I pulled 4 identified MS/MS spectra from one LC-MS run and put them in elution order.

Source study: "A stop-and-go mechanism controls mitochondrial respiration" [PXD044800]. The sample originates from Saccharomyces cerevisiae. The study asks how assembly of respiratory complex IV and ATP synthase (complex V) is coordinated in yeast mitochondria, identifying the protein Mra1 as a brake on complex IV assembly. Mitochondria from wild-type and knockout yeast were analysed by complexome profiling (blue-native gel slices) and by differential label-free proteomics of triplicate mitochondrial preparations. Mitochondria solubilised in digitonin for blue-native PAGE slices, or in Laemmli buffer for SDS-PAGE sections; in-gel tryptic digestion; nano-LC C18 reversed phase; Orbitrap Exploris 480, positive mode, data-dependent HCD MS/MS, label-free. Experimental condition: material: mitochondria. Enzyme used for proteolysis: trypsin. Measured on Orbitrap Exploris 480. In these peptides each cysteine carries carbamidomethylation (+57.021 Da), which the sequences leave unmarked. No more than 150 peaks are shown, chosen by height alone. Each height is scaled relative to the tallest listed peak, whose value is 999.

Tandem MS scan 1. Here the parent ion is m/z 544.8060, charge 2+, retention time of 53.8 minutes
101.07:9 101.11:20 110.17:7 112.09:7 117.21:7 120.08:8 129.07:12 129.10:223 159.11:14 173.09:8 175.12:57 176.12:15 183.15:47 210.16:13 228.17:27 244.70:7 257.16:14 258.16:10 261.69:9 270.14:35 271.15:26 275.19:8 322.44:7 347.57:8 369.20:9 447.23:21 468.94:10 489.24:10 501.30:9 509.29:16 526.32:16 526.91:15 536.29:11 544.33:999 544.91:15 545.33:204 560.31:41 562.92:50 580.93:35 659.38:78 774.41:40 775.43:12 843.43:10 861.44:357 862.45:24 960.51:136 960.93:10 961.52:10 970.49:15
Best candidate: KVSDVLNASR (99%)
Fragment ions:
| m/z | ion |
|---|---|
| 861.44 | y8 |
| 960.51 | y9 |
| 659.38 | y6 |
| 175.12 | y1 |
| 560.31 | y5 |
| 774.41 | y7 |
| 228.17 | b2 |
| 862.45 | y8 isotope |
| 447.23 | y4 |
| 101.11 | a1 |
| 176.12 | y1 isotope |
| 210.16 | b2-H2O |
| 536.29 | precursor-NH3++ |
| 961.52 | y9 isotope |
| 843.43 | y8-H2O |
| 112.09 | Imm-R-NH3 |

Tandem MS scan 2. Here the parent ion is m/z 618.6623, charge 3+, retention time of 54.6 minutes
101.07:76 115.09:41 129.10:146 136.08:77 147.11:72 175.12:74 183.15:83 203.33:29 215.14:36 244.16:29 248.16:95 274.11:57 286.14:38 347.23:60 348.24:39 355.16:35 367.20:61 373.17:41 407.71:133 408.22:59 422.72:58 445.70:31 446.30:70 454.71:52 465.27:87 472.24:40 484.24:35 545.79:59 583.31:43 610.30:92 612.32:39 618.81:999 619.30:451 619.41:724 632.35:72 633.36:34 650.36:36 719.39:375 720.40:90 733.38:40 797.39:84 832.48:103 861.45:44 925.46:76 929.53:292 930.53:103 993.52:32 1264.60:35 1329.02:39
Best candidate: KKYETM(+15.99)QPLSGEVVTK (99%)
Fragment ions:
| m/z | ion |
|---|---|
| 719.39 | y7 |
| 929.53 | y9 |
| 129.10 | b2++ |
| 930.53 | y9 isotope |
| 832.48 | y8 |
| 248.16 | y2 |
| 720.40 | y7 isotope |
| 465.27 | y9++ |
| 797.39 | b6 |
| 136.08 | Imm-Y |
| 101.07 | Imm-Q |
| 925.46 | b7 |
| 632.35 | y6 |
| 147.11 | y1 |
| 446.30 | y4 |
| 347.23 | y3 |
| 274.11 | int SGE |
| 454.71 | b7-NH3++ |
| 861.45 | b7-CH4SO |
| 583.31 | int PLSGEV |
| 373.17 | int SGEV |
| 286.14 | int GEV |
| 215.14 | y4-NH3++ |
| 650.36 | b5 |
| 484.24 | int PLSGE |
| 633.36 | y6 isotope |

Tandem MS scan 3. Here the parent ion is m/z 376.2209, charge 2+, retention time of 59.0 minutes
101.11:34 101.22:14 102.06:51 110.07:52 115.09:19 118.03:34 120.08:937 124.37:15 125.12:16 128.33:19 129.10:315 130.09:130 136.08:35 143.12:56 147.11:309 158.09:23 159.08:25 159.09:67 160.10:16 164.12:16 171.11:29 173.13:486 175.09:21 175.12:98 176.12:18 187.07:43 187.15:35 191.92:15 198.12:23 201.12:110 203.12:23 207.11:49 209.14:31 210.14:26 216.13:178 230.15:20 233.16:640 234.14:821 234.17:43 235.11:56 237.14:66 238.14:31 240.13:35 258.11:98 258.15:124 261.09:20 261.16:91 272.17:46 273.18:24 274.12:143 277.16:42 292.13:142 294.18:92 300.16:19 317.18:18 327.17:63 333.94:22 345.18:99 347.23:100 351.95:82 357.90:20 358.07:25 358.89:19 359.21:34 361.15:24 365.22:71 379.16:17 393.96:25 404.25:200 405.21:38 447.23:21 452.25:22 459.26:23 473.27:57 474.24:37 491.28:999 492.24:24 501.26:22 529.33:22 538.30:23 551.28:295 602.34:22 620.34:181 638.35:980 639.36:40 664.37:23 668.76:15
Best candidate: IFSGISK (99%)
Fragment ions:
| m/z | ion |
|---|---|
| 491.28 | y5 |
| 638.35 | y6 |
| 120.08 | Imm-F |
| 234.14 | y2 |
| 233.16 | a2 |
| 173.13 | int IS-CO |
| 129.10 | y1-H2O |
| 147.11 | y1 |
| 404.25 | y4 |
| 620.34 | y6-H2O |
| 216.13 | y2-H2O |
| 274.12 | int FSG-H2O |
| 292.13 | int FSG |
| 130.09 | y1-NH3 |
| 258.15 | int SGI |
| 201.12 | int IS |
| 347.23 | y3 |
| 345.18 | int SGIS |
| 261.16 | b2 |
| 473.27 | y5-H2O |
| 235.11 | int FS |
| 143.12 | int GI-CO |
| 207.11 | int FS-CO |
| 639.36 | y6 isotope |
| 405.21 | b4 |
| 240.13 | int SGI-H2O |
| 101.11 | Imm-K |
| 171.11 | int GI |

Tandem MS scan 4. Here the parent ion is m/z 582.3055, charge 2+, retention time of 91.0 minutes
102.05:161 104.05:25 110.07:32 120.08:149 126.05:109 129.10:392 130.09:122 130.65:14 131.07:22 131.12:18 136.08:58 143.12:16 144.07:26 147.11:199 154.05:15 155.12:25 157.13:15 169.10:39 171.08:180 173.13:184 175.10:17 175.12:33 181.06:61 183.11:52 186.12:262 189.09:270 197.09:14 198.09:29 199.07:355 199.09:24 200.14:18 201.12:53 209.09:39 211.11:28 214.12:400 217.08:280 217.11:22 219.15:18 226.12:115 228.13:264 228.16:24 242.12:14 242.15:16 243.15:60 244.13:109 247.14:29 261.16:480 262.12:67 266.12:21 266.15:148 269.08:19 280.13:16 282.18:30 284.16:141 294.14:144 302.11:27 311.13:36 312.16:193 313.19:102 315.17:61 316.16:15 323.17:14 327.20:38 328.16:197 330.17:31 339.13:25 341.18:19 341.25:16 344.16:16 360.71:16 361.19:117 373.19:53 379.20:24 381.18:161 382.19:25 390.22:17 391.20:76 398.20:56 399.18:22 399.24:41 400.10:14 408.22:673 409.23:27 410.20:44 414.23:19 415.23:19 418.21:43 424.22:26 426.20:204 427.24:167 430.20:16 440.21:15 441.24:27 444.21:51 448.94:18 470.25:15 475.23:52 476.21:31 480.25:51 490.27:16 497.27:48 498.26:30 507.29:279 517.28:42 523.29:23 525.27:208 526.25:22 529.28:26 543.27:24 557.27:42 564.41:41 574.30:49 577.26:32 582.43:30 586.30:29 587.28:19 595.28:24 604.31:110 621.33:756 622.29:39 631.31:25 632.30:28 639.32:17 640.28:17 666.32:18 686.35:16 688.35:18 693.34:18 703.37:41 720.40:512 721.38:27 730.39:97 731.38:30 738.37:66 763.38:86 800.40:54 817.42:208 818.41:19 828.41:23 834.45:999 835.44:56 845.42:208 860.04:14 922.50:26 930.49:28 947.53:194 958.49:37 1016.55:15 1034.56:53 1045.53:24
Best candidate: ESINVNVFNK (99%)
Fragment ions:
| m/z | ion |
|---|---|
| 834.45 | y7 |
| 621.33 | y5 |
| 408.22 | y3 |
| 720.40 | y6 |
| 261.16 | y2 |
| 214.12 | int NV |
| 129.10 | y1-H2O |
| 199.07 | b2-H2O |
| 217.08 | b2 |
| 507.29 | y4 |
| 189.09 | a2 |
| 228.13 | int IN |
| 186.12 | int NV-CO |
| 525.27 | b5-H2O |
| 817.42 | y7-NH3 |
| 426.20 | b4-H2O |
| 147.11 | y1 |
| 328.16 | int NVN |
| 947.53 | y8 |
| 312.16 | b3-H2O |
| 173.13 | int SI-CO |
| 102.05 | a1 |
| 120.08 | Imm-F |
| 130.09 | y1-NH3 |
| 361.19 | int NVF |
| 604.31 | y5-NH3 |
| 244.13 | y2-NH3 |
| 313.19 | int VNV |
| 391.20 | y3-NH3 |
| 262.12 | int FN |
| 738.37 | b7-H2O |
| 315.17 | int SIN |
| 243.15 | y2-H2O |
| 835.44 | y7 isotope |
| 1034.56 | y9 |
| 201.12 | int SI |
| 183.11 | int SI-H2O |
| 475.23 | int NVFN |
| 444.21 | b4 |
| 703.37 | y6-NH3 |
| 327.20 | int INV |
| 330.17 | b3 |
| 247.14 | int VF |
| 930.49 | y8-NH3 |
| 409.23 | y3 isotope |
| 441.24 | int INVN |
| 543.27 | b5 |
| 526.25 | b5-NH3 |
| 414.23 | int SINV |
| 219.15 | int VF-CO |
| 200.14 | int IN-CO |
| 490.27 | y4-NH3 |
| 360.71 | y6++ |
| 1016.55 | y9-H2O |